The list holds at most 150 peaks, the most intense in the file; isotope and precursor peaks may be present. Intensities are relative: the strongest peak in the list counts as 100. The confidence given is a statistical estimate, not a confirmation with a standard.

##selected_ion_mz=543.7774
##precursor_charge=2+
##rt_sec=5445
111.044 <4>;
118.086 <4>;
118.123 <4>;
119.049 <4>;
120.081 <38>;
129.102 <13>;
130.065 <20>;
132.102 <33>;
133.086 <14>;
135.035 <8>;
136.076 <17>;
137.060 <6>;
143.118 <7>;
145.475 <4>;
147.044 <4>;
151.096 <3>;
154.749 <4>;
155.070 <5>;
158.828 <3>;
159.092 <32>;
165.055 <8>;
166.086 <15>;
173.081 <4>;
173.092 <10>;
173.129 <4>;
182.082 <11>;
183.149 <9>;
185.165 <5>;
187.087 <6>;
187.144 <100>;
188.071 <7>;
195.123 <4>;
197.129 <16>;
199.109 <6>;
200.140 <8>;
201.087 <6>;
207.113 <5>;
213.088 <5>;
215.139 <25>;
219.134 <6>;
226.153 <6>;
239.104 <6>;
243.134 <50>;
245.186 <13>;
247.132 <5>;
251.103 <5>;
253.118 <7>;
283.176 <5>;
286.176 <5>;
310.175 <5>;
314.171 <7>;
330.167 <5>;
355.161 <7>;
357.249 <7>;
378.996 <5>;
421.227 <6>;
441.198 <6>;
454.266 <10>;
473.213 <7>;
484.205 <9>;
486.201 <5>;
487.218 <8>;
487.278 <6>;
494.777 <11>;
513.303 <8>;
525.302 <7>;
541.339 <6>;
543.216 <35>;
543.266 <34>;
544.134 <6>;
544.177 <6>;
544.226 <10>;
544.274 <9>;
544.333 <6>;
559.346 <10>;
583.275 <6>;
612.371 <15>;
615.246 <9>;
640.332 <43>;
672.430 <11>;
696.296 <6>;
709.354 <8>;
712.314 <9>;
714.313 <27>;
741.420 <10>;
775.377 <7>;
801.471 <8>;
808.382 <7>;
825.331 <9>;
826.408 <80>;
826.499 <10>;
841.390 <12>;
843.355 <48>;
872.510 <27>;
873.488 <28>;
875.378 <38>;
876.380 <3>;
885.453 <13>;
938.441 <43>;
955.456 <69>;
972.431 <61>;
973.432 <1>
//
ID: KPDIDAWEL - probable, 95%
Mods: none
Molecular formula: C50H75N11O16
Theoretical neutral mass: 1085.5393 Da
Mass error: +0.8 ppm
Share of listed intensity explained: 23%
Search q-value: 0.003
Source protein: Cytochrome c oxidase subunit 5A, mitochondrial (COX5A, P20674)
Position in protein: 62-70
Protein's organism: Homo sapiens
Observed mass: 1085.540 Da
What each peak is: 132.102: y1, 159.092: W immonium, 226.153: b2, 243.134: y2-H2O, 441.198: internal PDID, 454.266: b4, 640.332: b6, 826.408: b7, 955.456: b8

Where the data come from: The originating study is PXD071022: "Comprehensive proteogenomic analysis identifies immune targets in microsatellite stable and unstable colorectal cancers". The sample material stems from Homo sapiens. Sample details: material: primary tumor tissue (rectum); clinical group: rectum adenocarcinoma; extract: HLA class I peptides (W6/32 immunoprecipitation). A protease was not used on the sample before the peptides were measured. These spectra were measured on Orbitrap Ascend.